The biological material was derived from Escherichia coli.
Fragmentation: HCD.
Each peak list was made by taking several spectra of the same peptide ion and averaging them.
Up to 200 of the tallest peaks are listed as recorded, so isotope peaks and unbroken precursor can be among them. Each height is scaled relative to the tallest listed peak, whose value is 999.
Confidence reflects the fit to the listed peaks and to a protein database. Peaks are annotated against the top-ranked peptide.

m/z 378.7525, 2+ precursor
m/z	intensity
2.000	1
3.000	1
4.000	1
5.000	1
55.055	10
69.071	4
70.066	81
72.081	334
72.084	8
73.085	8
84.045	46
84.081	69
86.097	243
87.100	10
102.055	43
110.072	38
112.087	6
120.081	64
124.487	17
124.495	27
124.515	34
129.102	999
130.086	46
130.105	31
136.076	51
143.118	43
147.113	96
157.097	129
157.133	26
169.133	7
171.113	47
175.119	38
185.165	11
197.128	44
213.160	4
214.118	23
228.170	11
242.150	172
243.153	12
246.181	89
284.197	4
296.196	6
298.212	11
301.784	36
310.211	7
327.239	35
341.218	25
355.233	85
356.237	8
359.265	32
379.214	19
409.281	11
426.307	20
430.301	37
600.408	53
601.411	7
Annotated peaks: 147.113 is y1 +K; 246.181 is y2 +V; 359.265 is y3 +L; 430.301 is y4 +A; 600.408 is y6 +GL; 157.097 is b2 +GV; 214.118 is b3 +G; 130.086 is y1-NH3; 228.170 is y2-H2O; 129.102 is a2; 143.118 is GL-CO internal; 171.113 is GL internal; 185.165 is LV-CO internal; 213.160 is LV internal; 242.150 is GLA internal; 284.197 is ALV internal; 298.212 is LAL internal; 341.218 is VGLA internal; 355.233 is GLAL internal; 72.081 is imm V; 84.081 is imm K-NH3; 86.097 is imm L/I; 73.085 is imm V isotope; 87.100 is imm L/I isotope; 130.105 is a2 isotope; 243.153 is GLA internal isotope; 356.237 is GLAL internal isotope; 601.411 is y6 isotope
First choice: GVGLALVK (99%)
Molecular formula: C35H65N9O9; Backbone bonds with an ion: 6 of 7; Protein match: Sensor histidine kinase DcuS (dcuS, P0AEC8); Position in protein: 501-508; Taxon: Escherichia coli